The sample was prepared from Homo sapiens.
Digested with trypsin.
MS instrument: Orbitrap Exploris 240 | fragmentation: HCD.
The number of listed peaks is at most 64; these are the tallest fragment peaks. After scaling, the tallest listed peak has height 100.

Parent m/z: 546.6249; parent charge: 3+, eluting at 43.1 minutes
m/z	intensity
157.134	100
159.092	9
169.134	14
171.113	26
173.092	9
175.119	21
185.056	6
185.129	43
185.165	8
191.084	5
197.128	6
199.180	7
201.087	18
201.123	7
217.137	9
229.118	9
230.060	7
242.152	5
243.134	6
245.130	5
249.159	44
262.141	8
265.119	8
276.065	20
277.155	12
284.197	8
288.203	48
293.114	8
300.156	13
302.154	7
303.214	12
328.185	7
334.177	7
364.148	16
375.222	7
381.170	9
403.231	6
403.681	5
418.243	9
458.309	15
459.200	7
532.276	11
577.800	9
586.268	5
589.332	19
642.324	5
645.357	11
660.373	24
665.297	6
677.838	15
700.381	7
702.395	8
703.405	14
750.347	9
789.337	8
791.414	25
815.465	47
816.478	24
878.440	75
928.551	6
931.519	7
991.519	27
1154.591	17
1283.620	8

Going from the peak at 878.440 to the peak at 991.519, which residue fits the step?
Gap 113.079: leucine or isoleucine (L/I), residue mass 113.084.

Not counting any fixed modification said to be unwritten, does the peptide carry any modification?
Modifications to report: none.

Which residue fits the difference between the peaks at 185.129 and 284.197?
The gap is 99.068, which matches valine (V), residue mass 99.068.

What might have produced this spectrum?
ALVAEYLSMLEDRK
ID confidence: secure, 99%

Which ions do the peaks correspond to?
a2 157.134, b2 185.129, b3 284.197, VAE internal 300.156, y2 303.214, y3 418.243, y9²⁺ 577.800, y10²⁺ 642.324, y5 660.373, y11²⁺ 677.838, y6 791.414, y7 878.440, y8 991.519, y9 1154.591, y10 1283.620